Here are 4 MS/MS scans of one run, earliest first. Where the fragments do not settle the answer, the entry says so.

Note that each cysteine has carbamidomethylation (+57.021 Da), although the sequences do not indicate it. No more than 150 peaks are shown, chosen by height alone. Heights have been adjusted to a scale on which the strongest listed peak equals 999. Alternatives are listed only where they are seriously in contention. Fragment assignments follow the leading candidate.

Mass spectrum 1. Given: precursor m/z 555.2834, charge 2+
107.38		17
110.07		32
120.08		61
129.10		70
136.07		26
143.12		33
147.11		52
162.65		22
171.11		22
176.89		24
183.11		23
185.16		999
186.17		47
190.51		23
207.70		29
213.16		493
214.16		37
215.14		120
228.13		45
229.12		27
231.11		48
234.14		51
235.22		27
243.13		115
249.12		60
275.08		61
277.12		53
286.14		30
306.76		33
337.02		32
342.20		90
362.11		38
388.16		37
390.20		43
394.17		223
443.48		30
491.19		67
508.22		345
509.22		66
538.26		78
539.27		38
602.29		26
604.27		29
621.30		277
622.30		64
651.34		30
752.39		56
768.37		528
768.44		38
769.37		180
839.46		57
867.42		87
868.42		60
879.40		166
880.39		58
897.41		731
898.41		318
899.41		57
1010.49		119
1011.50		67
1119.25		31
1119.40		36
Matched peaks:
147.11	y1
234.14	y2
394.17	y3
508.22	y4
621.30	y5
768.37	y6
897.41	y7
1010.49	y8
213.16	b2
342.20	b3
129.10	y1-H2O
491.19	y4-NH3
604.27	y5-NH3
879.40	y7-H2O
185.16	a2
215.14	int(LE-CO)
228.13	int(LN)
243.13	int(LE)
249.12	int(EF-CO)
275.08	int(NC)
277.12	int(EF)
362.11	int(NCS)
388.16	int(LNC)
390.20	int(LEF)
120.08	F immonium
186.17	a2 iso1
214.16	b2 iso1
509.22	y4 iso1
622.30	y5 iso1
769.37	y6 iso1
898.41	y7 iso1
899.41	y7 iso2
1011.50	y8 iso1
Match: VLEFLNCSK
Match probability: 99%
Also possible: none
Elemental formula: C49H80N12O15S | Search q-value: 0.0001 | Taxon: Flavobacterium johnsoniae | Order not shown by the fragments: none
Probably mixed in: AGIDTITFDR, charge 2, m/z 554.78; its peaks: y4 538.26, y5 651.34, y6 752.39, y7 867.42

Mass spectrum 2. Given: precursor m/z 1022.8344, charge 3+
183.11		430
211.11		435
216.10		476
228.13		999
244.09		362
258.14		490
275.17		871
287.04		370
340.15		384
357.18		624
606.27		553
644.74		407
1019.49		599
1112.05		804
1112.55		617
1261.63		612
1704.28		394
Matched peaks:
275.17	y2
606.27	y5
1019.49	y9
1261.63	y11
1112.05	y19 2+
228.13	b2
357.18	b3
258.14	y2-NH3
211.11	b2-NH3
340.15	b3-NH3
216.10	int(SQ)
244.09	int(NE)
1112.55	y19 2+ iso1
Match: LNEADSTIFQTESQLKELGDKLTDDQK
Match probability: 90%
Also possible: none
Elemental formula: C130H212N34O51 | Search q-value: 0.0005 | Taxon: Flavobacterium johnsoniae | Order not shown by the fragments: L1-N2, A4-I8, F9-K16, E17-L18, G19-L22, T23-D25, Q26-K27

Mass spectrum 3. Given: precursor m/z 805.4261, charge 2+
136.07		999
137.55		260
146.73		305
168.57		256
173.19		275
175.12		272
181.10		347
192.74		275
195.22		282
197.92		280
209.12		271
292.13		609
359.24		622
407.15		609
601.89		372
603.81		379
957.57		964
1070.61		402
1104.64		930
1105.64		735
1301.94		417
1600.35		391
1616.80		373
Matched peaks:
175.12	y1
359.24	y3
957.57	y9
1104.64	y10
292.13	b2
407.15	b3
136.07	Y immonium
1105.64	y10 iso1
Match: YQDVFGLTVLDLAR
Match probability: 90%
Also possible: none
Elemental formula: C74H116N18O22 | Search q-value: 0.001 | Taxon: Flavobacterium johnsoniae | Order not shown by the fragments: Y1-Q2, G6-D11, L12-A13

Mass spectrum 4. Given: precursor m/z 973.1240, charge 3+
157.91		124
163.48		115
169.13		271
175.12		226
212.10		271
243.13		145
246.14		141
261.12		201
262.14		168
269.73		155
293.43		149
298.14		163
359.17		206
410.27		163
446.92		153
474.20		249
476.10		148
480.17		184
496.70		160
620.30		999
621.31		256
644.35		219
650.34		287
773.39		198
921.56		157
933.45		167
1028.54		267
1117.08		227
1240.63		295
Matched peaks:
262.14	y2
620.30	y5
644.35	b5
773.39	b6
1028.54	b9
1240.63	b11-H2O
359.17	int(PNF)
474.20	int(PNFD)
621.31	y5 iso1
Match: FKRPDELAAETIQFM(+15.99)M(+15.99)DELPNFDK
Match probability: 60%
Also possible: none

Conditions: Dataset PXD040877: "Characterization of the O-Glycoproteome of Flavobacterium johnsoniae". Sample origin: Flavobacterium johnsoniae UW101. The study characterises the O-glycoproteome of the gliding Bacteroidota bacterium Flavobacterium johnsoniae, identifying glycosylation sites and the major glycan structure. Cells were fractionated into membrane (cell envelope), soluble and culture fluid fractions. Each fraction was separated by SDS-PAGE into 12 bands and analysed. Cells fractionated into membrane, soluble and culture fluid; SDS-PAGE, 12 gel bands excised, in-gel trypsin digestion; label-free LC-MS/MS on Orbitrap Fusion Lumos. Cleavage enzyme: trypsin. The mass spectrometer was Orbitrap Fusion Lumos.